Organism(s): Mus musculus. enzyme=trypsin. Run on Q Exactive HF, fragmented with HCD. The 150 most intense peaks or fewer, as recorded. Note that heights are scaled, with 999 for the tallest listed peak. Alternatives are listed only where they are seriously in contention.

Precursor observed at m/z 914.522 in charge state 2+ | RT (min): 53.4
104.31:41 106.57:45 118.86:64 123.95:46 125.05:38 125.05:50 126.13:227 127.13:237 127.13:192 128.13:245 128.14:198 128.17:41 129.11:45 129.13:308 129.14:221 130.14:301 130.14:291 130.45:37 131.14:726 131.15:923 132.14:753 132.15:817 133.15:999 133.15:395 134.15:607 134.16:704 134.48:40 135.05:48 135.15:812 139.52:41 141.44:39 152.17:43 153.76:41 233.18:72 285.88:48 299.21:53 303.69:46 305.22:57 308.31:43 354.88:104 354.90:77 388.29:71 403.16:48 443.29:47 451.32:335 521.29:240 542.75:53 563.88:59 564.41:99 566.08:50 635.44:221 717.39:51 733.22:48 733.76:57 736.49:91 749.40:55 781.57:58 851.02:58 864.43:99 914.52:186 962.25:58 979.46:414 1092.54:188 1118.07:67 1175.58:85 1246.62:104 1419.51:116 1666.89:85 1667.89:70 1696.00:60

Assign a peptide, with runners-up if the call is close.
[TMTpro]-TDLDDDITALK[TMTpro] - 0.99

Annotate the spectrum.
tag reporter = 133.15, tag reporter = 131.15, tag reporter = 132.15, tag reporter = 135.15, tag reporter = 132.14, tag reporter = 131.14, tag reporter = 134.16, tag reporter = 134.15, b6 = 979.46, tag reporter = 133.15, y1 = 451.32, tag reporter = 129.13, tag reporter = 130.14, tag reporter = 130.14, tag reporter = 128.13, b2 = 521.29, tag reporter = 127.13, tag reporter = 126.13, tag reporter = 129.14, y3 = 635.44, tag reporter = 128.14, tag reporter = 127.13, b7 = 1092.54, prec^2+ = 914.52, b9-H2O = 1246.62, b5 = 864.43, y2 = 564.41, y4 = 736.49, b8-H2O = 1175.58, tag ion = 305.22, b4 = 749.40

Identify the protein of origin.
Parafibromin (Cdc73, Q8JZM7), residues 199 to 209.